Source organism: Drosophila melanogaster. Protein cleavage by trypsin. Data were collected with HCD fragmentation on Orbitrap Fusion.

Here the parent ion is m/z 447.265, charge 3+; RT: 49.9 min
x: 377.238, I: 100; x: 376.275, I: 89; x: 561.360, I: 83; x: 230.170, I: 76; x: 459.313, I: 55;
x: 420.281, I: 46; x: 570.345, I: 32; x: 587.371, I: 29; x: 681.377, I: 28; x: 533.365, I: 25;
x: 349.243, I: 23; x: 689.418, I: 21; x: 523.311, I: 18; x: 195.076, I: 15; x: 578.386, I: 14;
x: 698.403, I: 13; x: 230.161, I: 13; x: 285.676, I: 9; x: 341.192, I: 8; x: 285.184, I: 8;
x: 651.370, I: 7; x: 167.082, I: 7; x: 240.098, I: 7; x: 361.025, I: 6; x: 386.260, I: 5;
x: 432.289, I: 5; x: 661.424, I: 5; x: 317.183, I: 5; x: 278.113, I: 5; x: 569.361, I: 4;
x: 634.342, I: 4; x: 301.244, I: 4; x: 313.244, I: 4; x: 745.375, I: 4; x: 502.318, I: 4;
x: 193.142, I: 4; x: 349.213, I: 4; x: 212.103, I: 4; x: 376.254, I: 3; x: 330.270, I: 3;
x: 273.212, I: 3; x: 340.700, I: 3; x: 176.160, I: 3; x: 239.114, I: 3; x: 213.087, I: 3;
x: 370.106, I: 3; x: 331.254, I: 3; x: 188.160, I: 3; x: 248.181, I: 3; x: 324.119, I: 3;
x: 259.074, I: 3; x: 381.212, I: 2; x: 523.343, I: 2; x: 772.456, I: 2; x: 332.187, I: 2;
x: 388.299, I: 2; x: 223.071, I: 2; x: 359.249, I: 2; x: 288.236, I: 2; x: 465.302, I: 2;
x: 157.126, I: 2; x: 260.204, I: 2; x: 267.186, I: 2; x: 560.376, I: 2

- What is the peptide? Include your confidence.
  1. (tmt)-FAIQQM(ox)K(tmt), high

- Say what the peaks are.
    376.275 y1
  523.311 y2
  651.370 y3
  377.238 b1
  561.360 b3
  689.418 b4
  359.249 y1-NH3
  459.313 y2-CH4SO
  587.371 y3-CH4SO
  634.342 y3-NH3
  349.243 a1
  420.281 a2
  533.365 a3
  661.424 a4
  230.170 whole tag

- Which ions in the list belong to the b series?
  b1, b3 and b4.

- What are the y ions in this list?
  y1, y2 and y3.

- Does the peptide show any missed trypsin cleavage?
  Zero missed sites.

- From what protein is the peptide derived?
  Proline dehydrogenase 1, mitochondrial (slgA, Q04499), residues 580 to 586.